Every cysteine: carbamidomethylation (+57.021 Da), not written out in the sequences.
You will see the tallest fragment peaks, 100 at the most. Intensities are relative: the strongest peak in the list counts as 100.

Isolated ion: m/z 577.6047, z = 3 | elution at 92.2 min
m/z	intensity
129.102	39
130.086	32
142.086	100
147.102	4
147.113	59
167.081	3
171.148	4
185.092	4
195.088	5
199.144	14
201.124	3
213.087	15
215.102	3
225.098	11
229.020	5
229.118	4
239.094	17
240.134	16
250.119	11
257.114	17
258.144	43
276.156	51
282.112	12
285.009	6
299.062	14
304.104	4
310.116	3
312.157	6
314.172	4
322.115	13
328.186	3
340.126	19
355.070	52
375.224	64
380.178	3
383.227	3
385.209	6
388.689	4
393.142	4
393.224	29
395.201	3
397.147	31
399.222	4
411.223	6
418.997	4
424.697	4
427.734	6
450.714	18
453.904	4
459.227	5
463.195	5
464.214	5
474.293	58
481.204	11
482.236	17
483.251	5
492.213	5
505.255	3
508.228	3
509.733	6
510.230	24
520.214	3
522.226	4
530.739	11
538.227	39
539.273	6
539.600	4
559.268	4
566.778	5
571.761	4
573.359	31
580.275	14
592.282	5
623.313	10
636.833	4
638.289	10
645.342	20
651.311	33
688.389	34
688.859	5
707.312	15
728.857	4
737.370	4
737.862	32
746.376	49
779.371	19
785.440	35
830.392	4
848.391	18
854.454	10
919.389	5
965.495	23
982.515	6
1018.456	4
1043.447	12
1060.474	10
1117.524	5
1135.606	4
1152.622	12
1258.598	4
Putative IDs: {"[Acetyl]-VDSHGLQS[Phospho]PDVVVEK": "99%"}
Elemental formula: C71H116N19O29P
Calculated mass: 1729.7924 Da
Mass error: -0.1 ppm
Cleavages seen: 13 of 14
Species: Caenorhabditis elegans
Fragment annotation:
| m/z | ion |
|---|---|
| 129.102 | y1-H2O |
| 130.086 | y1-NH3 |
| 142.086 | b1 |
| 147.113 | y1 |
| 171.148 | internal VV-CO |
| 185.092 | internal PD-CO |
| 195.088 | internal HG |
| 199.144 | internal VV |
| 213.087 | internal PD |
| 215.102 | internal DV |
| 225.098 | internal SH |
| 229.118 | a2 |
| 257.114 | b2 |
| 258.144 | y2-H2O |
| 276.156 | y2 |
| 312.157 | internal PDV |
| 314.172 | internal DVV |
| 322.115 | internal DSH-H2O |
| 328.186 | internal VVE |
| 340.126 | internal DSH |
| 375.224 | y3 |
| 393.224 | y7 2+ |
| 395.201 | internal SHGL |
| 397.147 | internal DSHG |
| 411.223 | internal PDVV |
| 424.697 | b8-H3PO4 2+ |
| 427.734 | y8-H3PO4 2+ |
| 463.195 | b4-H2O |
| 474.293 | y4 |
| 481.204 | b4 |
| 510.230 | a5 |
| 520.214 | b5-H2O |
| 530.739 | b10-H3PO4 2+ |
| 538.227 | b5 |
| 573.359 | y5 |
| 580.275 | b11-H3PO4 2+ |
| 623.313 | a6 |
| 645.342 | y12-H3PO4 2+ |
| 651.311 | b6 |
| 688.389 | y6 |
| 688.859 | y13-H3PO4 2+ |
| 746.376 | y14-H3PO4 2+ |
| 779.371 | b7 |
| 785.440 | y7 |
| 848.391 | b8-H3PO4 |
| 854.454 | y8-H3PO4 |
| 982.515 | y9-H3PO4 |
| 1060.474 | b10-H3PO4 |
| 1152.622 | y11-H3PO4 |
| 1258.598 | b12-H3PO4 |

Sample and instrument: Organism: Caenorhabditis elegans. Recorded for this sample: material: whole animals, neuronal proteins labelled by TurboID; genotype: pkc-1(nj3) loss of function; pan-neuronal TurboID; time: young adult; extract: streptavidin-enriched proteins, phosphopeptides. The peptides result from digestion with trypsin. Mass spectrometer Q Exactive HF, fragmentation HCD.